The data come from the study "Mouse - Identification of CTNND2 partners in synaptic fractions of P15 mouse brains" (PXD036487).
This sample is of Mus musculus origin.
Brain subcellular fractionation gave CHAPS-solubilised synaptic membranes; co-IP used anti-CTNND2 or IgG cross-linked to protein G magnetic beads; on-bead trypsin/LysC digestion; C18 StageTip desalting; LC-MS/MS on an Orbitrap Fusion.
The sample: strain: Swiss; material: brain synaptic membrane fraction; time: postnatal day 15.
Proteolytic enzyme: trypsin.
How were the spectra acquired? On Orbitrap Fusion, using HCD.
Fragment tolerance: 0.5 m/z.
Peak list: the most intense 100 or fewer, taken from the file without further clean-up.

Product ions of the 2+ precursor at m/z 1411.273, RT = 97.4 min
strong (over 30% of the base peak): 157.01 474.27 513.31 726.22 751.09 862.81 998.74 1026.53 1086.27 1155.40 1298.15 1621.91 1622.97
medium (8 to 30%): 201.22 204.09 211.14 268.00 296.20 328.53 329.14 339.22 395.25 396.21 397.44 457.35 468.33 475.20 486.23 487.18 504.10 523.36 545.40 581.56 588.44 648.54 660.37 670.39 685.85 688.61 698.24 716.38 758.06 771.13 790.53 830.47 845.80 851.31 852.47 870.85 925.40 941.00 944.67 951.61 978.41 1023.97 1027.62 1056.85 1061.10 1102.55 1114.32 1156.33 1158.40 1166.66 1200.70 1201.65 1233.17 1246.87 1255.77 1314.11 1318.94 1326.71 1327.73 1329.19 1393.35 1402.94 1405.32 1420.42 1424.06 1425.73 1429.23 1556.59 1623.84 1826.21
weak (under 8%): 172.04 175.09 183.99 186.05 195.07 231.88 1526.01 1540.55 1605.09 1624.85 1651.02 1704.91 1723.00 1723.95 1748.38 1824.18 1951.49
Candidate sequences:
1. LAQEAPGLAFTTPVVASAAPVATLAPTTR 99%
Mods: none
Molecular formula: C127H209N33O39
Intensity explained: 29%
Order taken from the database: L1-A5, P6-F10, P13-V14, S17-A19, P20-V21, A22-L24, P26-T28
Matched peaks:
* 1155.40 = y24²⁺
* 474.27 = y4
* 1026.53 = y10
* 1622.97 = y17+i
* 1621.91 = y17
* 157.01 = a2 or y1-H2O
* 513.31 = b5
* 830.47 = y8
* 1027.62 = y10+i
* 1326.71 = y14
* 545.40 = y5
* 1425.73 = y15
* 475.20 = y4+i
* 296.20 = b3-NH3
* 1255.77 = y13
* 1200.70 = b12
* 1201.65 = b12+i
* 175.09 = y1
* 1723.00 = y18
* 1704.91 = y18-H2O
* 1723.95 = y18+i
* 1824.18 = y19